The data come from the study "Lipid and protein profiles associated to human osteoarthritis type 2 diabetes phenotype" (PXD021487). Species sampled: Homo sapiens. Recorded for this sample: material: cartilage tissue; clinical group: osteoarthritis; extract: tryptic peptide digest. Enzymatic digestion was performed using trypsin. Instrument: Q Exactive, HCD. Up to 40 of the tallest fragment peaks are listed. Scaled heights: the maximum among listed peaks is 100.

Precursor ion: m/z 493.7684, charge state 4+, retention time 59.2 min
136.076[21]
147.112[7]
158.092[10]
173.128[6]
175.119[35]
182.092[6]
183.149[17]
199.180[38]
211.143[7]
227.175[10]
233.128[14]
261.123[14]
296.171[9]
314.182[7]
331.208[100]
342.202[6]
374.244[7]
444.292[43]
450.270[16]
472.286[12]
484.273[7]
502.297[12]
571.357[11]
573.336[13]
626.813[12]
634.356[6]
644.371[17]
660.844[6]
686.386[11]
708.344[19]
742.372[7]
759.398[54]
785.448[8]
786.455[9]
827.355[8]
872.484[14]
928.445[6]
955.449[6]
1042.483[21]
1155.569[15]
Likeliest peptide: YPISKARPNC[Carbamidomethyl]GGNLLGVR - fairly high
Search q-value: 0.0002
Protein match: Aggrecan core protein (ACAN, P16112)
Protein positions: 309-326
Neutral mass: 1971.044 Da
Explained peaks: 136.08 (immonium Y), 158.09 (y1-NH3), 175.12 (y1), 183.15 (int PI-CO), 199.18 (int LL-CO), 211.14 (int PI), 227.18 (int LL), 233.13 (a2), 261.12 (b2), 314.18 (y3-NH3), 331.21 (y3), 444.29 (y4), 708.34 (b13^2)